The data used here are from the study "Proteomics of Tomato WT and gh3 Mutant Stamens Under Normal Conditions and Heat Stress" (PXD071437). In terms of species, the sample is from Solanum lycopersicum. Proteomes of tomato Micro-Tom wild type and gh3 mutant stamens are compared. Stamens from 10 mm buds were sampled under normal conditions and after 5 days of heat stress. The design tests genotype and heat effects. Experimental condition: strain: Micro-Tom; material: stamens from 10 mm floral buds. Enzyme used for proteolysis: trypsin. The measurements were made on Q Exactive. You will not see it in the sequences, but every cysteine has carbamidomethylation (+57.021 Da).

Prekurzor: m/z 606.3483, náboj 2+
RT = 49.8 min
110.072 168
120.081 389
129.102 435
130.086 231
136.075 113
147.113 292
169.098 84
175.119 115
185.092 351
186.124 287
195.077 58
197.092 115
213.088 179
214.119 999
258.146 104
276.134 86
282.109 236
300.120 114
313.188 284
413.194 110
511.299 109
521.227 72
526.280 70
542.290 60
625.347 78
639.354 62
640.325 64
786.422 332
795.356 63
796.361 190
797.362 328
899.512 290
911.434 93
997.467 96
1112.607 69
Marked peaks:
* 110.072 = Imm-H
* 120.081 = Imm-F
* 129.102 = y1-H2O
* 130.086 = y1-NH3
* 147.113 = y1
* 186.124 = a2
* 197.092 = b2-NH3
* 214.119 = b2
* 258.146 = y2-NH3
* 276.134 = int. FQ
* 313.188 = b3
* 413.194 = int. FQH
* 511.299 = y4
* 526.280 = int. LFQH
* 639.354 = y5
* 786.422 = y6
* 899.512 = y7
* 1112.607 = y9
Assignment: VNVLFQHVQK [very high]
Mass error: -0.2 ppm
Share of listed intensity explained: 66%
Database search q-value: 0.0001
Protein match: pyruvate decarboxylase (LOC101254910, A0A3Q7H1V5)
Taxon: Solanum lycopersicum